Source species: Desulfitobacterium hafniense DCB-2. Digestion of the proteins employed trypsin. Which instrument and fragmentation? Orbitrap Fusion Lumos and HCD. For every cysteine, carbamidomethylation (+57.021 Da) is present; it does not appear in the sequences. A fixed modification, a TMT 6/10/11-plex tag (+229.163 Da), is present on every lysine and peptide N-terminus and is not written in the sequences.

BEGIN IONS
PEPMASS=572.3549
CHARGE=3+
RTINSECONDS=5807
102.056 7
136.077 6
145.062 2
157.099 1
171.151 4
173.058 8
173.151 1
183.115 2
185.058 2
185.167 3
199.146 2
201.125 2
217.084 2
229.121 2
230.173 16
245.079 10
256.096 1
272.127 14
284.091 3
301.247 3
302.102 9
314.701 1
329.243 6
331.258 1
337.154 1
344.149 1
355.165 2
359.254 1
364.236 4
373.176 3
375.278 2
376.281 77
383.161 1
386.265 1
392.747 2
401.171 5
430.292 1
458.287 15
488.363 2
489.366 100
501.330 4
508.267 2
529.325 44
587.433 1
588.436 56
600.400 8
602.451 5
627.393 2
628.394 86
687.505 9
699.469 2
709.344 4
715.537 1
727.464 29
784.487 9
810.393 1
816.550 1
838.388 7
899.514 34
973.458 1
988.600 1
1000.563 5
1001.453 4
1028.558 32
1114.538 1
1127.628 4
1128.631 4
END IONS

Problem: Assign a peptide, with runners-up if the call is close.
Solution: VEAVVGDEVVLK
Conf.: 99%

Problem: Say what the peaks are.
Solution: 489.366: y2 | 628.394: b4 | 376.281: y1 | 588.436: y3 | 529.325: b3 | 899.514: b7 | 1028.558: b8 | 727.464: b5 | 230.173: tag ion | 458.287: b2 | 272.127: VGD internal | 245.079: DE internal | 302.102: GDE internal | 784.487: b6 | 687.505: y4 | 173.058: GD internal | 600.400: a4 | 102.056: immonium E | 329.243: b1 | 401.171: VGDE internal | 1000.563: a8 | 501.330: a3 | 1128.631: b9+i | 1127.628: b9 | 171.151: VV-CO internal | 301.247: a1 | 284.091: GDE-H2O internal | 145.062: GD-CO internal | 201.125: EV-CO internal | 199.146: VV internal | 699.469: a5 | 217.084: DE-CO internal | 229.121: EV internal | 157.099: VG internal | 359.254: y1-NH3 | 430.292: a2 | 816.550: y5 | 988.600: y7 | 344.149: DEV internal

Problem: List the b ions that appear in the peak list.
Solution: b1, b2, b3, b4, b5, b6, b7, b8 and b9.

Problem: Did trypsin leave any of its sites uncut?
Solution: No missed cleavages.

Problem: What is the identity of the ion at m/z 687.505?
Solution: At m/z 687.505 the ion is y4, which denotes the last 4 residues (VVLK), charge 1+.